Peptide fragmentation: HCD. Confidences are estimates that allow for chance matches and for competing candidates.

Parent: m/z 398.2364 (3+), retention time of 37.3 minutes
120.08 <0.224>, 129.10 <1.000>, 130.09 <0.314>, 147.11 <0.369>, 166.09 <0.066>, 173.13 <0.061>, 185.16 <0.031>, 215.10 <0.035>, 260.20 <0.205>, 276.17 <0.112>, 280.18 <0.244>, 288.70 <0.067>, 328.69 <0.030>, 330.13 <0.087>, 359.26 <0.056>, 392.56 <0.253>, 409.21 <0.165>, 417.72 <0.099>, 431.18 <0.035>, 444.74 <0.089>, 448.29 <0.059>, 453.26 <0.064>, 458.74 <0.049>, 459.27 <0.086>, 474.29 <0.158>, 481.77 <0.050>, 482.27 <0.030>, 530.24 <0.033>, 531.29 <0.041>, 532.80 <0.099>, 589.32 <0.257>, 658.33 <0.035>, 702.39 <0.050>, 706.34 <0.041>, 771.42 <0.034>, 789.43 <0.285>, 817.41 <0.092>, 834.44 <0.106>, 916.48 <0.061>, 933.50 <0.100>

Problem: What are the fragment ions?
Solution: 120.08 [immonium F] | 129.10 [y1-H2O] | 130.09 [y1-NH3] | 147.11 [y1] | 215.10 [int DV] | 260.20 [y2] | 276.17 [b2] | 330.13 [int DDV] | 359.26 [y3] | 392.56 [precursor-NH3^3] | 409.21 [b7-NH3^2] | 417.72 [b7^2] | 458.74 [b8-NH3^2] | 459.27 [y8^2] | 474.29 [y4] | 532.80 [y9^2] | 589.32 [y5] | 771.42 [y7-H2O] | 789.43 [y7] | 817.41 [b7-NH3] | 834.44 [b7] | 916.48 [b8-NH3] | 933.50 [b8]

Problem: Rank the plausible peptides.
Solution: KFKSLDDVIK
Est. probability: 99%